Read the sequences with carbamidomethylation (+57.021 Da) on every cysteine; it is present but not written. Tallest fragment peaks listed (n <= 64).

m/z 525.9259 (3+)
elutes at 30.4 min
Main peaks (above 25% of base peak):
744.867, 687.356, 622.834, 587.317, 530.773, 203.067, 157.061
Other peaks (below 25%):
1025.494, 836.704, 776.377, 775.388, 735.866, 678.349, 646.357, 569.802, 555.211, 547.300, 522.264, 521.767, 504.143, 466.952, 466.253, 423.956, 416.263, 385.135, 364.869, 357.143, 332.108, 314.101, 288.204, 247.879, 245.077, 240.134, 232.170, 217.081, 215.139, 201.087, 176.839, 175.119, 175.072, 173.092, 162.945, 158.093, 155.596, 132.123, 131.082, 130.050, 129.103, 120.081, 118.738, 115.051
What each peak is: int EA-CO at 173.09 | a2 at 175.07 | int EA at 201.09 | b2 at 203.07 | int DE-CO at 217.08 | int DE at 245.08 | b3-H2O at 314.10 | b3 at 332.11 | b4-H2O at 385.14 | y7^2 at 466.25 | y8-H2O^2 at 521.77 | y8-NH3^2 at 522.26 | y8^2 at 530.77 | y9^2 at 587.32 | y10^2 at 622.83 | y11-H2O^2 at 678.35 | y11^2 at 687.36 | y12-H2O^2 at 735.87 | y12^2 at 744.87 | y6 at 775.39
First choice: SDEALERCQILEL (0.95)
Formula: C65H110N18O25S | Calculated mass: 1574.7610 Da | Error: -3.3 ppm | Intensity explained: 76% | Taxon: Homo sapiens | Precursor neutral mass: 1574.756 Da | Order taken from the database: C8-L13

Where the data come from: In terms of species, the sample is from Homo sapiens. Spectra were acquired by HCD fragmentation.